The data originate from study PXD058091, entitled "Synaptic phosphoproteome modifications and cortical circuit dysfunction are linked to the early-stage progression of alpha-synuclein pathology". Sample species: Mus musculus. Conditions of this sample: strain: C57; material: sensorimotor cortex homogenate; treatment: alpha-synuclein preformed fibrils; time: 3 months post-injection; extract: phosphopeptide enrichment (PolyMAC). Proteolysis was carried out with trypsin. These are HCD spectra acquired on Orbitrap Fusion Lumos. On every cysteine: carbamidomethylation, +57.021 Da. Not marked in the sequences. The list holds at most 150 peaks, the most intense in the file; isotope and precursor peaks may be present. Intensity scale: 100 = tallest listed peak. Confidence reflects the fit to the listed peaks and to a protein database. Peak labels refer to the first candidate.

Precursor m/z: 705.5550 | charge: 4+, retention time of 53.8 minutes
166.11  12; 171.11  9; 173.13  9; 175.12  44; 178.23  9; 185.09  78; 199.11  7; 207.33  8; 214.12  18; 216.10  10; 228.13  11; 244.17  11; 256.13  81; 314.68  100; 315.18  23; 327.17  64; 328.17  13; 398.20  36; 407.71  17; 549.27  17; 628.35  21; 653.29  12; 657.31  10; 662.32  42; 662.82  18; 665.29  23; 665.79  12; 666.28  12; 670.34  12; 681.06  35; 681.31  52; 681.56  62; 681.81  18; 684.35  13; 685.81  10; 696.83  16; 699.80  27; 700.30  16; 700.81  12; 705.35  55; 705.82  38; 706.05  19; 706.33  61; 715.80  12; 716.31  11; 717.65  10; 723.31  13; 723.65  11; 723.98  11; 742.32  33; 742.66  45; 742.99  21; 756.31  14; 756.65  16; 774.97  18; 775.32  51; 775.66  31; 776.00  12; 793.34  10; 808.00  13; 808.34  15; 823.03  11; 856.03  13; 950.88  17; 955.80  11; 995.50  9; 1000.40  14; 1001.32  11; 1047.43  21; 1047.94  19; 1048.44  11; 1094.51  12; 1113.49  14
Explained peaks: 175.12 -> y1 +R, 166.11 -> y2^2 +R, 628.35 -> y5 +APE, 314.68 -> y5^2, 407.71 -> y7^2 +AD, 549.27 -> y10^2 +GPE, 662.32 -> y12^2 +PE, 214.12 -> b3 +AAA, 696.83 -> y13-98^2, 681.06 -> precursor-98^4, 228.13 -> int. AVG, 315.18 -> y5^2 M+1, 662.82 -> y12^2 M+1, 681.31 -> precursor-98^4 M+1, 681.56 -> precursor-98^4 M+2, 681.81 -> precursor-98^4 M+3
Top hit: AAAAAVGPGLGS(ph)GPGDS(ph)PEGPEADAPERR, probability 90%
Modified residues: phosphorylation on S12 and phosphorylation on S17
Molecular formula: C110H177N35O48P2
Calculated mass: 2818.1960 Da
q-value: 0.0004
Source protein: Vacuolar protein sorting-associated protein 51 homolog (Vps51, Q3UVL4)
Residues: 2-30
Measured neutral mass: 2818.191 Da
Residues the ladder does not order: A4-S17, P18-E19, G20-E22, A23-D24, A25-E27